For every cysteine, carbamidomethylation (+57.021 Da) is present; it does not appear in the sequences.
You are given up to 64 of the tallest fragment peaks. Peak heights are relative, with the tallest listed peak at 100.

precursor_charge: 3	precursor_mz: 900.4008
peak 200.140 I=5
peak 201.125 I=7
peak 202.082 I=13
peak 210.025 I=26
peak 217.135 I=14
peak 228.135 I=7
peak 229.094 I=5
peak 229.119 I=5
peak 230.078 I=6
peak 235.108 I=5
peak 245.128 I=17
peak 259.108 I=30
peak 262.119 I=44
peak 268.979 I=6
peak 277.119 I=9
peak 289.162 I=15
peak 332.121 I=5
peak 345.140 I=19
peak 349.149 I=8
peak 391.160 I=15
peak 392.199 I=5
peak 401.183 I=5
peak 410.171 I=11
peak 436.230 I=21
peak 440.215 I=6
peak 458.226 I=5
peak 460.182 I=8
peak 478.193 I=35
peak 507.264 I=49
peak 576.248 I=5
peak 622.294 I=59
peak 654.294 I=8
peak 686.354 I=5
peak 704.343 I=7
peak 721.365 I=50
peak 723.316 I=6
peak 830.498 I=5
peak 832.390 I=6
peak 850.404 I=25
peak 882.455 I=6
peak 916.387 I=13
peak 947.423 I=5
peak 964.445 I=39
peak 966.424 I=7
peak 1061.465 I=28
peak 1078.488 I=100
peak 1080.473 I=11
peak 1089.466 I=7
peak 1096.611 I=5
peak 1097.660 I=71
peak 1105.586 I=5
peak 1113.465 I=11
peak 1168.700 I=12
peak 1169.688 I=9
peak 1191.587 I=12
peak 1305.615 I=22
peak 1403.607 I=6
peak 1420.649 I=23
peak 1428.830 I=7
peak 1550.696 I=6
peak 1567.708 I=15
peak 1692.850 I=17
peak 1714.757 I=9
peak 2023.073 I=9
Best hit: no confident match

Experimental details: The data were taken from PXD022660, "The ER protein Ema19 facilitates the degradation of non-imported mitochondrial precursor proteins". The study's record names Chlamydomonas reinhardtii and Saccharomyces cerevisiae. Sample conditions: material: cell lysate; medium: full medium with 2% glucose; extract: GFP-Trap co-immunoprecipitation, on-bead tryptic digest. Enzyme: trypsin. Measurements were performed with Q Exactive HF as the instrument. Fragments with a clear isotope pattern were recalculated as singly charged ions.